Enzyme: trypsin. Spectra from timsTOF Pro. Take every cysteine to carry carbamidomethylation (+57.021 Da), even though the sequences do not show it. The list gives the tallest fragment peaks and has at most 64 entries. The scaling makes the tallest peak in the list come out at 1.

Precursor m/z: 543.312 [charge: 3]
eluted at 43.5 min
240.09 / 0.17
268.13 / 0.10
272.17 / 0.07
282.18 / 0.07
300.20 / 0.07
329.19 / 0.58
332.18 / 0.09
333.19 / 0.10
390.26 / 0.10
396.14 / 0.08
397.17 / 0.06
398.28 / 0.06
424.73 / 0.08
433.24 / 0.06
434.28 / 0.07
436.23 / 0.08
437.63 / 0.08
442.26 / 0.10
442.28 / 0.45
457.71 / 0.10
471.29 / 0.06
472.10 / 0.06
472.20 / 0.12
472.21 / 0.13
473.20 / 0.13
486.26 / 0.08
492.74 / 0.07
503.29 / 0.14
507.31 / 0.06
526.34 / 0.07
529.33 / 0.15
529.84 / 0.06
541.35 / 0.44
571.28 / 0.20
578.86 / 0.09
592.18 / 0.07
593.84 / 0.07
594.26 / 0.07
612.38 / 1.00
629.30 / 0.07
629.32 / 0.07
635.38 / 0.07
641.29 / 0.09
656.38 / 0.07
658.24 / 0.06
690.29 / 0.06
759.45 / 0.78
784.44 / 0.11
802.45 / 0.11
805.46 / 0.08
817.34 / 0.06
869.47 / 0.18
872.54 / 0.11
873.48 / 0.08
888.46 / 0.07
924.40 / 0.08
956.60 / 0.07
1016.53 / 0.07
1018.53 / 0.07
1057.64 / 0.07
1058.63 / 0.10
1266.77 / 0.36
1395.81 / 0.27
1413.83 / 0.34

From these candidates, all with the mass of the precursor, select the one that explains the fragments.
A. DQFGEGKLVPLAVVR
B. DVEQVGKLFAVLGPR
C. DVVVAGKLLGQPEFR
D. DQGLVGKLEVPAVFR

(B)
Matched b and y ions by option: 0 for A, 16 for B, 1 for C and 1 for D.

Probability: 99%
Fragment ions: 272.17 is y2; 329.19 is y3; 442.28 is y4; 472.21 is b4; 529.33 is y10(2+); 541.35 is y5; 571.28 is b5; 578.86 is y11(2+); 593.84 is b11(2+); 612.38 is y6; 759.45 is y7; 869.47 is b8; 872.54 is y8; 1016.53 is b9; 1057.64 is y10; 1395.81 is y13-18; 1413.83 is y13